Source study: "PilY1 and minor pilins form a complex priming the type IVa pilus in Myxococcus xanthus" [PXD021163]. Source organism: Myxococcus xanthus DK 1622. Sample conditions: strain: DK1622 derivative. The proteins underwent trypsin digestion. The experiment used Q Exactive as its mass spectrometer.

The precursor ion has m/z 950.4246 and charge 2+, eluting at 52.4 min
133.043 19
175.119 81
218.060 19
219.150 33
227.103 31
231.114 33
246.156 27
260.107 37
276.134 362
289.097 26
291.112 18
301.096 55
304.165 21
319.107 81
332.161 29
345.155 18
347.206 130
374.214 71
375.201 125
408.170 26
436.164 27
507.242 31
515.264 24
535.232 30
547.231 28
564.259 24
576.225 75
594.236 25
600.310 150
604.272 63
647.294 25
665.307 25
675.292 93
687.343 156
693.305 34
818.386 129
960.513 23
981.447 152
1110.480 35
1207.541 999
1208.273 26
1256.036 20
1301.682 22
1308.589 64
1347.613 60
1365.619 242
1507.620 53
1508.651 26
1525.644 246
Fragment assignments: 175.119 [y1], 246.156 [y2], 374.214 [y3], 600.310 [y5], 687.343 [y6], 818.386 [y7], 981.447 [y8], 1110.480 [y9], 1207.541 [y10], 604.272 [y10++], 1308.589 [y11], 1365.619 [y12], 1525.644 [y13], 276.134 [b3], 375.201 [b4], 535.232 [b5], 693.305 [b7], 547.231 [y9-NH3++], 1347.613 [y12-H2O], 1507.620 [y13-H2O], 675.292 [b7-H2O], 347.206 [a4], 507.242 [a5], 665.307 [a7], 218.060 [internal C[Carbamidomethyl]G], 227.103 [internal PE], 260.107 [internal VC[Carbamidomethyl]], 301.096 [internal C[Carbamidomethyl]GT-H2O], 304.165 [internal GFV], 319.107 [internal C[Carbamidomethyl]GT], 133.043 [immonium C(cam)]
Sequences that fit: {"AGFVC[Carbamidomethyl]GTPEYMSPEQAR": 0.99}
Modified residues: carbamidomethylation on C5
Elemental formula: C81H122N22O27S2
Error: +2.9 ppm
Explained intensity: 88%
Cleavages seen: 13 of 16
Precursor neutral mass: 1898.835 Da